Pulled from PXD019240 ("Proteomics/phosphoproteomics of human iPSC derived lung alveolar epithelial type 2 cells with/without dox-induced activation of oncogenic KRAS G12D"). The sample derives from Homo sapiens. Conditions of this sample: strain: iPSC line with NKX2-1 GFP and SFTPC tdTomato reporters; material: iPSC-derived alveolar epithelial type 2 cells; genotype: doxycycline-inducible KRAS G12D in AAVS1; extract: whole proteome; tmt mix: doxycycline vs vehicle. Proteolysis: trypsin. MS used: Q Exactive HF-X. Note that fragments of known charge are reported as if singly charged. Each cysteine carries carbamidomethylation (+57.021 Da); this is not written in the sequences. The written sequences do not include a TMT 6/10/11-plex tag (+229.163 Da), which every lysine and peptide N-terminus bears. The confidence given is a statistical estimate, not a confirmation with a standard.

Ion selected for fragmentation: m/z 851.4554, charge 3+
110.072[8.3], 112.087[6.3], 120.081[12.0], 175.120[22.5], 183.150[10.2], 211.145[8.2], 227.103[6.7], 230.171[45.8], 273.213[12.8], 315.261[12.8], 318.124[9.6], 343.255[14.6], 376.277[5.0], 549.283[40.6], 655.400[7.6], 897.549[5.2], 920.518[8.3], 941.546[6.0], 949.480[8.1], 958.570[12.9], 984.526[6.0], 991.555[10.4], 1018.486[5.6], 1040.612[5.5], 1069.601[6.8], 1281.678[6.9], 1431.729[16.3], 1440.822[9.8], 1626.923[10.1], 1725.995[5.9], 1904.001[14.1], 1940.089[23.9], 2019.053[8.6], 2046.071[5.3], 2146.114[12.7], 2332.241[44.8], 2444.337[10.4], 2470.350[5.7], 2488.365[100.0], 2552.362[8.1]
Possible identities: {"LTGM(ox)AFRVPTANVSVVDLTCR": 0.90}
Modified residues: oxidation on M4
Elemental formula: C107[13C]4H187N30[15N]O33S2
Matched intensity: 48%
Bonds covered: 5 of 20
From protein: Glyceraldehyde-3-phosphate dehydrogenase (GAPDH, P04406)
Species: Homo sapiens
Observed mass: 2551.344 Da
Fragment assignments: 112.087 R-NH3 immonium; 120.081 F immonium; 175.120 y1; 230.171 whole tag; 315.261 a1; 318.124 y2-NH3; 343.255 b1; 549.283 y4; 655.400 b5-CH4SO; 949.480 y8; 958.570 b7-CH4SO; 1431.729 y13; 1440.822 b12-CH4SO; 1626.923 b14-CH4SO; 1725.995 b15-CH4SO; 1940.089 b17-CH4SO; 2146.114 y20-CH4SO; 2552.362 parent